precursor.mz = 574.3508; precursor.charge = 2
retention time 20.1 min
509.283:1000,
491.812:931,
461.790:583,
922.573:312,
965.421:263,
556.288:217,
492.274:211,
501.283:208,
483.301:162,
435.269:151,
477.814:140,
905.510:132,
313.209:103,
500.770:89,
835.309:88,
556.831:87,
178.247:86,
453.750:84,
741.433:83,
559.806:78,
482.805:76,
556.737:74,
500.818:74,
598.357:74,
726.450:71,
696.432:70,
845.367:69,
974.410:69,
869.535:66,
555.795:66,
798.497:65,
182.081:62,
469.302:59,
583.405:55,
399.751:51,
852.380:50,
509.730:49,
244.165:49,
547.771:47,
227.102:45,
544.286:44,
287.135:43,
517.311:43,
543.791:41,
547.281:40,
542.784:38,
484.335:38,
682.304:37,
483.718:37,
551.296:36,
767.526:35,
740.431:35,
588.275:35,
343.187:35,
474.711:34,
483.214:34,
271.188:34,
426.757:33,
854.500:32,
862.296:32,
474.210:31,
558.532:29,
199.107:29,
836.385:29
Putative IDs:
* KRAKVSQALF	0.99
Mods: none; Cleavages seen: 5 of 9; Measured neutral mass: 1146.687 Da
Ions assigned: 287.135 -> internal SQA, 399.751 -> b_7^2, 426.757 -> b_8-NH3^2, 435.269 -> b_8^2, 482.805 -> b_9-H2O^2, 483.301 -> b_9-NH3^2, 484.335 -> b_4, 491.812 -> b_9^2, 583.405 -> b_5, 798.497 -> b_7, 869.535 -> b_8

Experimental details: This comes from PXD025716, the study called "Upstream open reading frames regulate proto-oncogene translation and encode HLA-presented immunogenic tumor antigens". The biological source of the sample is Homo sapiens. Conditions of this sample: material: CD34-enriched hematopoietic progenitor cells from mobilized blood; clinical group: benign (no hematological malignancy); extract: HLA class I peptides (W6/32 immunoaffinity); method: nano-LC-MS/MS, Orbitrap Fusion Lumos, CID, positive. Peptides analyzed as is, no protease digest. Fragmentation used: CID.